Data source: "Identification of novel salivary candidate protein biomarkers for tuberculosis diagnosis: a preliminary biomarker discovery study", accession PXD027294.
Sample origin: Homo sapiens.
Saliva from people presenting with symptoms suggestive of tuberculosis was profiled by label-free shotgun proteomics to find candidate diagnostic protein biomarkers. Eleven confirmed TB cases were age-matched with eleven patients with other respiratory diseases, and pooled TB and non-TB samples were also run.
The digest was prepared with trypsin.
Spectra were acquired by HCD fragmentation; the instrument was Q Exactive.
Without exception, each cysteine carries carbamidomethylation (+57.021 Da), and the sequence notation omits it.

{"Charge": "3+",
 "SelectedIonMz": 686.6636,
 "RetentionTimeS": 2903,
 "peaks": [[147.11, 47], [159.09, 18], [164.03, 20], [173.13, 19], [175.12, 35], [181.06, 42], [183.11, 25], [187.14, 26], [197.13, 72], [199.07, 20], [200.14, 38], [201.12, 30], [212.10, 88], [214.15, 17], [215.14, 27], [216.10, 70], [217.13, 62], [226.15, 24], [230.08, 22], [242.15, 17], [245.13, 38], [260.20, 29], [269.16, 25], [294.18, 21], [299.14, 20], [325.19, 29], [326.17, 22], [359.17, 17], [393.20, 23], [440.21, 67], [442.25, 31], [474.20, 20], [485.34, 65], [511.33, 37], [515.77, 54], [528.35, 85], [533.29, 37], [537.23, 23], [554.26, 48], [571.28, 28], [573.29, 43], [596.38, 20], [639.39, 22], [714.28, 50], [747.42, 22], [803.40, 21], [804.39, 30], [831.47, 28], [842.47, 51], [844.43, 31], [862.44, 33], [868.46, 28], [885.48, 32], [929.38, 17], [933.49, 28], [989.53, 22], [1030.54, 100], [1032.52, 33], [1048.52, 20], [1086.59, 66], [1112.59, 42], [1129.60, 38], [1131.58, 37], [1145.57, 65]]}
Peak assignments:
147.11	y1 +K
260.20	y2 +L
528.35	y4 +PK(+43.01)
885.48	y7 +NDQ
1129.60	y9 +PF
216.10	b2 +SQ
929.38	b8
511.33	y4-NH3
639.39	y5-NH3
868.46	y7-NH3
199.07	b2-NH3
325.19	PNL internal
359.17	PFN internal
440.21	PNLD internal
474.20	PFND internal
554.26	PNLDN internal
714.28	PNLDNC internal
Likeliest peptide: SQPNLDNCPFNDQPK(+43.01)LK - uncertain, 40%
Measured neutral mass: 2056.969 Da